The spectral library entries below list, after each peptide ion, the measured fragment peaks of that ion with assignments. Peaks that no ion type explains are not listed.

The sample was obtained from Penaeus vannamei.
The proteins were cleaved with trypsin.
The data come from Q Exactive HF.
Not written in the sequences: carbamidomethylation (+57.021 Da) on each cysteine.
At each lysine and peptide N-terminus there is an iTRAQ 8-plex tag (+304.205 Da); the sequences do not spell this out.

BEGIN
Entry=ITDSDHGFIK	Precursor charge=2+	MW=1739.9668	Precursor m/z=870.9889
110.072	48 <imm. H>,
390.301	21 <a1>,
418.295	92 <b1>,
451.316	100 <y1>,
515.758	28 <b7(2+)>,
564.401	22 <y2>,
589.294	21 <b8(2+)>,
634.372	54 <b3>,
768.495	30 <y4>,
836.431	62 <b5>,
861.987	21 <prec-H2O(2+)>,
905.554	44 <y5>,
973.492	17 <b6>,
1030.525	12 <b7>,
1107.606	24 <y7>,
1177.581	22 <b8>,
1290.674	21 <b9>,
1323.683	31 <y9>
END
Match confidence: 99%

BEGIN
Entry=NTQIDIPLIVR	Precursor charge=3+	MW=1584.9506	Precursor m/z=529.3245
101.071	10 <imm. Q>,
175.119	22 <y1>,
299.207	18 <y5(2+)>,
324.228	13 <internal IPL>,
342.202	9 <internal IDI>,
387.271	17 <y3>,
419.250	43 <b1>,
500.354	15 <y4>,
502.291	13 <b2-H2O>,
520.301	14 <b2>,
580.385	7 <y5-NH3>,
597.408	100 <y5>,
630.348	7 <b3-H2O>,
648.360	37 <b3>,
710.491	31 <y6>,
825.522	35 <y7>,
859.438	6 <b5-NH3>,
876.471	38 <b5>,
938.602	14 <y8>
END
Match confidence: 99%

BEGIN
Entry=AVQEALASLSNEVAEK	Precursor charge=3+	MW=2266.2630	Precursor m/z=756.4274
102.055	12 <imm. E>,
173.129	9 <internal SL-CO>,
201.123	12 <internal SL>,
202.082	11 <internal SN>,
244.093	19 <internal NE>,
331.126	17 <internal SNE>,
376.244	31 <b1>,
451.315	93 <y1>,
475.315	36 <b2>,
562.344	16 <y2-H2O>,
580.359	56 <y2>,
603.376	24 <b3>,
651.396	100 <y3>,
732.419	38 <b4>,
750.467	45 <y4>,
803.456	95 <b5>,
879.511	11 <y5>,
916.538	49 <b6>,
987.577	42 <b7>,
993.553	15 <y6>,
1056.599	41 <b8-H2O>,
1074.609	21 <b8>,
1080.584	24 <y7>,
1169.681	10 <b9-H2O>
END
Match confidence: 99%

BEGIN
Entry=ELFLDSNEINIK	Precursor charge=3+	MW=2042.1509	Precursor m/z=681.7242
102.055	16 <imm. E>,
200.139	11 <internal IN-CO>,
202.082	6 <internal SN>,
226.082	6 <internal NE-H2O>,
228.134	10 <internal IN>,
229.118	8 <internal LD>,
244.092	10 <internal NE>,
305.209	20 <whole tag>,
434.252	38 <b1>,
451.315	100 <y1>,
519.339	5 <a2>,
547.336	40 <b2>,
564.399	25 <y2>,
661.421	10 <y3-NH3>,
666.413	8 <a3>,
678.443	44 <y3>,
694.405	44 <b3>,
807.487	21 <b4>,
922.513	23 <b5>,
1009.548	7 <b6>,
1123.588	8 <b7>,
1252.630	21 <b8>
END
Match confidence: 99%

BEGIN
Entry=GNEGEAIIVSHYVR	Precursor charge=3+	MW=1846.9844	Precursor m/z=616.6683
102.055	14 <imm. E>,
110.072	100 <imm. H>,
136.076	29 <imm. Y>,
175.119	39 <y1>,
362.230	8 <b1>,
437.248	9 <y3>,
476.273	8 <b2>,
574.309	8 <y4>,
605.318	11 <b3>,
661.338	24 <y5>,
760.411	28 <y6>,
791.383	21 <b5>,
862.421	32 <b6>,
873.497	24 <y7>,
975.501	12 <b7>
END
Match confidence: 99%